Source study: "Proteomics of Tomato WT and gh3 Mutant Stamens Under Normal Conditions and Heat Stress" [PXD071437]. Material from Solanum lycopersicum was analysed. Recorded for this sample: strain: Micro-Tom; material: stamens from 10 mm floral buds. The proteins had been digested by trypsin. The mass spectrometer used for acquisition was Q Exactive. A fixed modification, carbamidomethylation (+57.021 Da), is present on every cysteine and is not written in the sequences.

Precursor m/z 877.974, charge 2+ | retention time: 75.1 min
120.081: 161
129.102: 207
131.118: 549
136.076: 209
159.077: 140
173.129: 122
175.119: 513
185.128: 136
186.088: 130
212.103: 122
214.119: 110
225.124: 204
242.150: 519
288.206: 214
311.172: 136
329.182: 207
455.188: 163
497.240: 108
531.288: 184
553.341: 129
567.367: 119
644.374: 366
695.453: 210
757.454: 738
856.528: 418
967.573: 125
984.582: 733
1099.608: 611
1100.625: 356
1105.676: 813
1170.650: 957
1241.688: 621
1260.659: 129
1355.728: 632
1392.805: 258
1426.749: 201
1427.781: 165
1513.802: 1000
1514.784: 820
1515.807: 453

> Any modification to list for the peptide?
No, there is none to report.

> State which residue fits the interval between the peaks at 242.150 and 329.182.
A residue mass of 87.032, that of serine (S), matches the observed gap of 87.032.

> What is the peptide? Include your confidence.
LQSANAADQVIINELR - confident

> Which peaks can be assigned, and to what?
175.12 (y1) | 288.21 (y2) | 531.29 (y4) | 644.37 (y5) | 757.45 (y6) | 856.53 (y7) | 984.58 (y8) | 1099.61 (y9) | 1170.65 (y10) | 1241.69 (y11) | 1355.73 (y12) | 1426.75 (y13) | 1513.80 (y14) | 242.15 (b2) | 329.18 (b3) | 225.12 (b2-17) | 311.17 (b3-18) | 497.24 (b5-17) | 159.08 (int SA) | 186.09 (int AN)

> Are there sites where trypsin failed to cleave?
Count: 0.

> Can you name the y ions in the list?
y1, y2, y4, y5, y6, y7, y8, y9, y10, y11, y12, y13 and y14.